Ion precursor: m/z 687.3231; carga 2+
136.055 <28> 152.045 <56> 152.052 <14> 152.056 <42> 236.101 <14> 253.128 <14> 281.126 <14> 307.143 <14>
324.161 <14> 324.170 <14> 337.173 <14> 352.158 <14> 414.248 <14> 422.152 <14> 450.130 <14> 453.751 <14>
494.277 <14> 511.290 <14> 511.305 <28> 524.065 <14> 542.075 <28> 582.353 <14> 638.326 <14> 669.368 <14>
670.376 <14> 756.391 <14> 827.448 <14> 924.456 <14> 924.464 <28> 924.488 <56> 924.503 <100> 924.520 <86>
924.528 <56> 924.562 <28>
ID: NS[+79.9663]PAPASSAPAPAR
Probability: 99%
Modifications: phosphorylation on S2 | Chemical formula: C54H89N18O22P | Calculated mass: 1372.6136 Da | From protein: Uncharacterized protein (CHLRE_10g436550v5, A0A2K3DA85) | Protein positions: 257-270 | Organism: Chlamydomonas reinhardtii | Precursor neutral mass: 1372.632 Da | Termini: one end was not made by the enzyme | Order not fixed by the main ion series: N1-A4, S8-A9, A11-R14
Peaks accounted for: 281.13: b3-H3PO4, 352.16: b4-H3PO4, 414.25: y4, 450.13: b4, 453.75: y10-H2O^2, 494.28: y5-NH3, 511.31: y5, 638.33: precursor-H3PO4^2, 669.37: y7, 756.39: y8, 827.45: y9, 924.49: y10

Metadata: Species of origin: Chlamydomonas reinhardtii. Protein cleavage by trypsin. Spectrometer: TripleTOF 5600.